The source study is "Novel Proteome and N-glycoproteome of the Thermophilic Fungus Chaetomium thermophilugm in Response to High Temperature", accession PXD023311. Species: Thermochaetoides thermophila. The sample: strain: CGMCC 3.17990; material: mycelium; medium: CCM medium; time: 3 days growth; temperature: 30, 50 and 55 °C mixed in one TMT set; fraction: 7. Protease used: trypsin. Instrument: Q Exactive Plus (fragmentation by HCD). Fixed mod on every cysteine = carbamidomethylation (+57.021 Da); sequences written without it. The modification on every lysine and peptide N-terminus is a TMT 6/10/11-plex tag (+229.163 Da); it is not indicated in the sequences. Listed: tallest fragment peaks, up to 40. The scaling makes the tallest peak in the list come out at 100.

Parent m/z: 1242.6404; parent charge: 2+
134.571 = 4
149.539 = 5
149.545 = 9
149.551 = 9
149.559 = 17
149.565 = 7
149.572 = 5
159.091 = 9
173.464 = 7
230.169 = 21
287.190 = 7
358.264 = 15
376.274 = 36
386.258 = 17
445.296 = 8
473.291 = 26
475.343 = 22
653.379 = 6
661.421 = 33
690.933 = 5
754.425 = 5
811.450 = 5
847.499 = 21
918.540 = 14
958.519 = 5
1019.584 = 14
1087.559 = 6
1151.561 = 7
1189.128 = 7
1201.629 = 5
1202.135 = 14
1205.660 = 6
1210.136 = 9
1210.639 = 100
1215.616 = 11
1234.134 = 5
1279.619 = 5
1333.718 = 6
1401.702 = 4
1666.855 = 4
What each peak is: 376.274 y1, 475.343 y2, 661.421 y3, 847.499 y4, 918.540 y5, 1019.584 y6, 1205.660 y7, 1333.718 y8, 1666.855 y11, 287.190 b1, 386.258 b2, 473.291 b3, 1151.561 b9, 1279.619 b10, 653.379 b5-64, 754.425 b6-64, 811.450 b7-64, 958.519 b8-64, 1087.559 b9-64, 1215.616 b10-64, 1401.702 b11-64, 358.264 a2, 445.296 a3, 1210.639 prec-64^2, 1234.134 prec-17^2, 159.091 W immonium, 230.169 cleaved tag
Match: GVSPM[+15.9949]TGFEQWTAWWVK [confident, 99%]
Modifications: oxidation on M5 | Chemical formula: C112[13C]8H172N24[15N]2O29S | Calculated mass: 2483.2713 Da | Intensity explained: 80% | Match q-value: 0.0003 | Protein: Uncharacterized protein (CTHT_0064040, G0SEK2) | Order not fixed by the main ion series: P4-T6, G7-E9